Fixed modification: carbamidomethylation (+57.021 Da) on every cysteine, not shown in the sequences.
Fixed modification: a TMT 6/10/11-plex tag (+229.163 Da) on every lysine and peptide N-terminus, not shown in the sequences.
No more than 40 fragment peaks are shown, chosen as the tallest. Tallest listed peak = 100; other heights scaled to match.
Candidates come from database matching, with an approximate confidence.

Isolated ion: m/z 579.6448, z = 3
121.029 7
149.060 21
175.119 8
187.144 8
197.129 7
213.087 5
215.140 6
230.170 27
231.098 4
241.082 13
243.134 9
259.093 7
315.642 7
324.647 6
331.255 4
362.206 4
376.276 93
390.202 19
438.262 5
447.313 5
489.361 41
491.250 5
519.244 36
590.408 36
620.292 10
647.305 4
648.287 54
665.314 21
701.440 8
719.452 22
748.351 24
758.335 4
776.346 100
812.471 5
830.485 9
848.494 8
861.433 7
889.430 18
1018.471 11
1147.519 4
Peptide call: CEEQLEETIK [near certain]
Mods: only the fixed ones; Theoretical neutral mass: 1735.9068 Da; Share of listed intensity explained: 87%; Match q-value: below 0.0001; Taxon: Mus musculus; Observed mass: 1735.913 Da
Fragment ions:
376.276 y1 +K
489.361 y2 +I
590.408 y3 +T
719.452 y4 +E
848.494 y5 +E
390.202 b1 +C
519.244 b2 +E
648.287 b3 +E
776.346 b4 +Q
889.430 b5 +L
1018.471 b6 +E
1147.519 b7 +E
701.440 y4-H2O
830.485 y5-H2O
758.335 b4-H2O
362.206 a1
491.250 a2
620.292 a3
748.351 a4
861.433 a5
187.144 internal TI-CO
197.129 internal TI-H2O
213.087 internal ET-H2O
215.140 internal TI
231.098 internal ET
241.082 internal EE-H2O
243.134 internal LE
259.093 internal EE
230.170 tag ion

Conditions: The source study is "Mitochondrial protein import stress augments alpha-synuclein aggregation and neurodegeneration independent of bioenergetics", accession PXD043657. Source species: Mus musculus. Sample conditions: material: spinal cord, Triton X-100 insoluble fraction; extract: 0.5% Triton X-100 insoluble fraction. The proteins had been digested by trypsin. Data were collected on Orbitrap Fusion Lumos.